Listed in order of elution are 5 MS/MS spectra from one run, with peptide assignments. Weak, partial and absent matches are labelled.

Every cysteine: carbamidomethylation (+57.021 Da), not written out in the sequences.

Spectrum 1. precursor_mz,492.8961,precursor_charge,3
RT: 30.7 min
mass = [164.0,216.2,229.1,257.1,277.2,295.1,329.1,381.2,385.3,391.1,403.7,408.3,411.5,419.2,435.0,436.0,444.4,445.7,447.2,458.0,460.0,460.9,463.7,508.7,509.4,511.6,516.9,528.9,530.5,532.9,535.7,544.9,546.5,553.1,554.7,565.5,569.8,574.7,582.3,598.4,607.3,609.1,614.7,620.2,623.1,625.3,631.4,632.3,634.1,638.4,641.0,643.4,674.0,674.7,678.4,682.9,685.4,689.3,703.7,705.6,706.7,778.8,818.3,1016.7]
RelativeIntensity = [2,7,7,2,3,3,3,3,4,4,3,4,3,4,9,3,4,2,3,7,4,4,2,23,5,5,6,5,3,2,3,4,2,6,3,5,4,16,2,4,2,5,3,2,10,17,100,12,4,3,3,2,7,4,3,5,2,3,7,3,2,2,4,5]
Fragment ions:
y4: 444.4
y6 +GH: 638.4
y8^2 +CA: 435.0
y10^2 +MF: 574.7
y11^2 +N: 631.4
b2 +SQ: 216.2
Interpretation: SQNMFCAGHPSLK (confident)
Theoretical neutral mass: 1475.6650 Da
Explained intensity: 35%

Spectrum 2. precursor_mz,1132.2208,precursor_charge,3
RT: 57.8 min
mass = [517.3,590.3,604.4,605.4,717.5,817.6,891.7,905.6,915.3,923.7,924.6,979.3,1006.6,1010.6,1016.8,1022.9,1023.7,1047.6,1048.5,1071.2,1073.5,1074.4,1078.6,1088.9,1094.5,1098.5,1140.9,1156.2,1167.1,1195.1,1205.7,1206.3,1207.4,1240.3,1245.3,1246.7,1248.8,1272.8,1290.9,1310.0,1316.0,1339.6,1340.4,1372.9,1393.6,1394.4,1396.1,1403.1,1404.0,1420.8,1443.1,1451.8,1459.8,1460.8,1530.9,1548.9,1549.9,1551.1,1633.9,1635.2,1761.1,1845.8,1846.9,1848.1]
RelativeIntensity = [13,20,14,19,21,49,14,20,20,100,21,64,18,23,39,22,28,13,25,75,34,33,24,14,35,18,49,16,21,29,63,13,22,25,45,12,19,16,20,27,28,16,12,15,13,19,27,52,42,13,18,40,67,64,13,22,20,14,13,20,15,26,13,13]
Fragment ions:
y6: 517.3
y7 +S: 604.4
y8 +L: 717.5
y11 +CAV: 1047.6
y17: 1633.9
y17^2: 817.6
y19 +PD: 1845.8
y19^2: 923.7
y21^2 +AQ: 1022.9
y22^2 +T: 1073.5
y24^2 +EI: 1195.1
y25^2 +T: 1245.3
y26^2 +E: 1310.0
y27^2 +W: 1403.1
y28^2 +N: 1459.8
y31^3 +AYK: 1094.5
b5: 590.3
b7 +WE: 905.6
b8 +T: 1006.6
b10 +EI: 1248.8
b12 +TA: 1420.8
b13 +Q: 1548.9
b24^2: 1339.6
b25^2 +L: 1396.1
b13 13C: 1549.9
y19 13C: 1846.9
Interpretation: IAYKNWETEITAQPDGGKTENCAVLSGAANGK with an M+1 precursor (fairly confident)
Theoretical neutral mass: 3392.6307 Da
Explained intensity: 43%

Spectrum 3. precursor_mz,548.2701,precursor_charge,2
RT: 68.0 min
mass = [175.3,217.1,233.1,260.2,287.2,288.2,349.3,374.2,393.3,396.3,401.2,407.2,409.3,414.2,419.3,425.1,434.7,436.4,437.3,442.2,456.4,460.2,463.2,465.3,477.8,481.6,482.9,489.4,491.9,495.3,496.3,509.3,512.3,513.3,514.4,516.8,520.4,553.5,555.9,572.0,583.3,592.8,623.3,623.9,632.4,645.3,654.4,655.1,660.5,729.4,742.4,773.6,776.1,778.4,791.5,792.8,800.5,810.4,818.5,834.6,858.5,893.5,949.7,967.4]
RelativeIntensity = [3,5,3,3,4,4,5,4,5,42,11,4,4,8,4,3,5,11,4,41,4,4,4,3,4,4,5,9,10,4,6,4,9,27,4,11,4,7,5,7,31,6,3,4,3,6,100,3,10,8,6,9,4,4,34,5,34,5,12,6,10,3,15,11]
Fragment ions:
y3 +AMK: 349.3
y4 +S: 436.4
y5 +F: 583.3
y6 +A: 654.4
y7 +H: 791.5
y7^2: 396.3
y8^2 +Y: 477.8
b3 +[+27.9949]-LYH: 442.2
b4 +A: 513.3
b5 +F: 660.5
b7 +SA: 818.5
y2-H2O: 260.2
y4-NH3: 419.3
b2-H2O: 287.2
b4-H2O: 495.3
b6-H2O: 729.4
b7-H2O: 800.5
a3: 414.2
a5: 632.4
y4 13C: 437.3
b4 13C: 514.4
Interpretation: [+27.9949]-LYHAFSAMK (fairly confident)
Theoretical neutral mass: 1094.5219 Da
Explained intensity: 61%

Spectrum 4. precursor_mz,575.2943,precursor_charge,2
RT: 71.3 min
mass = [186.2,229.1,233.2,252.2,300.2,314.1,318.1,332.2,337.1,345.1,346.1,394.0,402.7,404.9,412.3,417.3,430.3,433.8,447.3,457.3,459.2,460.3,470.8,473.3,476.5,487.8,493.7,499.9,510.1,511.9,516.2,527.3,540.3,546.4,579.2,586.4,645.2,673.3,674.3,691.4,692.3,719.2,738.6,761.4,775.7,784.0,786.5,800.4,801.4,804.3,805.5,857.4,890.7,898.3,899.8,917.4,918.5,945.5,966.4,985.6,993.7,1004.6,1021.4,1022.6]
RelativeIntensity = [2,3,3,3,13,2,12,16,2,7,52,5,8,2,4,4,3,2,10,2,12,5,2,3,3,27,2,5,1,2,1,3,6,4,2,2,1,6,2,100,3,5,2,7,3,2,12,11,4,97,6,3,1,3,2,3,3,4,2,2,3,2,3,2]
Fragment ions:
y3 +GKK: 332.2
y4 +D: 447.3
y6 +DE: 691.4
y7 +L: 804.3
y7^2: 402.7
y8 +L: 917.4
y9^2 +G: 487.8
b2 +[+27.9949]-FG: 233.2
b3 +L: 346.1
b4 +L: 459.2
y4-NH3: 430.3
y6-H2O: 673.3
y7-H2O: 786.5
b7-H2O: 800.4
b8-H2O: 857.4
a3: 318.1
b4 13C: 460.3
y6 13C: 692.3
b7-H2O 13C: 801.4
Interpretation: [+27.9949]-FGLLDEDGKK (fairly confident)
Theoretical neutral mass: 1148.5714 Da
Explained intensity: 73%

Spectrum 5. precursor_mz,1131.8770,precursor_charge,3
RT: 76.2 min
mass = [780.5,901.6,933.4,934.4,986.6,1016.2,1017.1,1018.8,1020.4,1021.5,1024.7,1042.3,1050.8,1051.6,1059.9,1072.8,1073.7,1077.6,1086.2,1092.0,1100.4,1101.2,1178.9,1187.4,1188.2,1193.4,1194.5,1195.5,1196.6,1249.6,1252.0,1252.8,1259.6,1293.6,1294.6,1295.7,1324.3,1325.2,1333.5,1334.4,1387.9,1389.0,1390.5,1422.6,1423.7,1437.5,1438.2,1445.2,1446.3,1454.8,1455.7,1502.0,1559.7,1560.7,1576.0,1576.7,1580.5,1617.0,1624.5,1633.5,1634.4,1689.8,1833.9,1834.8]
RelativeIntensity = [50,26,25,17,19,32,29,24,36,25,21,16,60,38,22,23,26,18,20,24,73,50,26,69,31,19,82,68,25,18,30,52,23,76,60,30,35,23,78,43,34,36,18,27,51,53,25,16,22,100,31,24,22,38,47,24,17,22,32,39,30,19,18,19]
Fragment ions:
y9: 933.4
y12 +SSS: 1194.5
y13 +V: 1293.6
y14 +E: 1422.6
y15 +H: 1559.7
y15^2: 780.5
y17^2 +IE: 901.6
y20^2 +ITQ[+0.9840]: 1072.8
y23^2 +ETQ: 1252.0
y24^2 +Y: 1333.5
y26^2 +NQ: 1454.8
y28^2 +IE: 1576.0
y29^2 +D: 1633.5
b10: 1249.6
b16^2: 986.6
b18^2 +EV: 1100.4
b22^2: 1259.6
b25^2 +QEV: 1437.5
b26^2 +Q: 1502.0
b28^3 +SS: 1059.9
b29^2 +A: 1624.5
y10 or b8: 1020.4
b17^2 or y28^3: 1050.8
y22^2 or b20^2: 1187.4
y9 13C: 934.4
y12 13C: 1195.5
y13 13C: 1294.6
Interpretation: KDIENQYETQITQ[+0.9840]IEHEVSSSGQEVQSSAK (tentative); KDIENQYETQ[+0.9840]ITQIEHEVSSSGQEVQSSAK (doubtful); KDIEN[+0.9840]QYETQITQIEHEVSSSGQEVQSSAK (doubtful); KDIENQYETQITQIEHEVSSSGQ[+0.9840]EVQSSAK (doubtful)

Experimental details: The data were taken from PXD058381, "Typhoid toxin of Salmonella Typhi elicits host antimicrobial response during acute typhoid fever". The sample was prepared from Homo sapiens. Plasma immunodepleted of 14 abundant proteins (MARS-14), acetone precipitated, S-Trap trypsin digestion; nanoLC (125 min gradient, C18) on Orbitrap Elite, label-free quantification with MaxQuant. Conditions of this sample: material: blood plasma, immunodepleted of 14 abundant proteins. The proteins were cleaved with trypsin. MS/MS on LTQ Orbitrap Elite, fragmentation by CID. Fragment masses are of low resolution, good to about 0.5 m/z.